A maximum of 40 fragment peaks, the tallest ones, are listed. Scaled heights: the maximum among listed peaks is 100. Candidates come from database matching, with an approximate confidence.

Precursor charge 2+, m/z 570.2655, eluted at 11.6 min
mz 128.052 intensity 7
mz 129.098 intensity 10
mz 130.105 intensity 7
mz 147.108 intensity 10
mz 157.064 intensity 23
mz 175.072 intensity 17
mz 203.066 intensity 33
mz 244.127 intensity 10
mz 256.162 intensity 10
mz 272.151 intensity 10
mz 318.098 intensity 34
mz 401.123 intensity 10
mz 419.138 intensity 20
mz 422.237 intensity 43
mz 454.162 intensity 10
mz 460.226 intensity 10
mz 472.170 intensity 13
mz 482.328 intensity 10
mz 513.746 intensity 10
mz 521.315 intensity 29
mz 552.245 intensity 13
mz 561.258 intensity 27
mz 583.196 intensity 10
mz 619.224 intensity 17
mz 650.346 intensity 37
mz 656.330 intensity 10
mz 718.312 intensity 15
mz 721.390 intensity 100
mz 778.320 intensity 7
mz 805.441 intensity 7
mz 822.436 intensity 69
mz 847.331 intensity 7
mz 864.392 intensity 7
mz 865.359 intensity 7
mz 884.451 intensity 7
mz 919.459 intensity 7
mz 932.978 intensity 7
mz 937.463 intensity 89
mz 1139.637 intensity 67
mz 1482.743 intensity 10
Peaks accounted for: 422.237: y3+ | 521.315: y4+ | 650.346: y5+ | 721.390: y6+ | 822.436: y7+ | 937.463: y8+ | 203.066: b2+ | 318.098: b3+ | 419.138: b4+ | 619.224: b6+ | 865.359: b8+ | 919.459: y8-H2O+ | 460.226: y8-H2O++ | 401.123: b4-H2O+ | 472.170: b5-H2O+ | 847.331: b8-H2O+ | 175.072: a2+ | 561.258: precursor-H2O++
Peptide: SDDTAEVFQK
Probability: 99%
Chemical formula: C48H74N12O20
Mass error: +1.9 ppm
Explained intensity: 67%
Backbone bonds with an ion: 7 of 9
Precursor neutral mass: 1138.516 Da
Order taken from the database: S1-D2, Q9-K10

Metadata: Experimental condition: organism: Schwanniomyces etchellsii; strain: CECT 11406; material: yeast cells. The digest was prepared with trypsin. MS used: TripleTOF 6600+.